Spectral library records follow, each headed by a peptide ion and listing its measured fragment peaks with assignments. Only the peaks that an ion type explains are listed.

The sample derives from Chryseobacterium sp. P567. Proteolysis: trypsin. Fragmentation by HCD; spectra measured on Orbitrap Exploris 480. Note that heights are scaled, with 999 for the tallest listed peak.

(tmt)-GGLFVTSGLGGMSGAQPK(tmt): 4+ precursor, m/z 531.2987
(120.081,134) "imm. F",
(145.061,29) "internal-SG",
(183.113,19) "internal-VT-18",
(200.103,32) "internal-AQ",
(201.123,18) "internal-VT",
(216.098,32) "internal-SGA",
(228.134,16) "internal-GLG",
(230.170,95) "tag ion",
(237.168,156) "y2(2+)",
(258.091,14) "internal-GMS-18",
(276.101,22) "internal-GMS",
(333.123,28) "internal-GGMS",
(344.157,15) "internal-SGAQ",
(344.214,20) "b2",
(354.177,17) "internal-GAQP",
(376.276,198) "y1",
(429.302,48) "a3",
(457.297,230) "b3",
(473.328,999) "y2",
(576.371,56) "a4",
(583.376,26) "y3-18",
(584.360,94) "y3-17",
(601.387,47) "y3",
(604.365,563) "b4",
(672.423,29) "y4",
(675.440,43) "a5",
(703.434,279) "b5",
(712.418,14) "y5-17",
(729.445,66) "y5",
(786.470,43) "b6-18",
(804.481,57) "b6",
(816.476,51) "y6",
(873.497,13) "b7-18",
(891.516,24) "b7",
(930.524,30) "b8-18",
(948.534,129) "b8",
(1061.625,17) "b9",
(1175.660,21) "b11"
Probability: 99%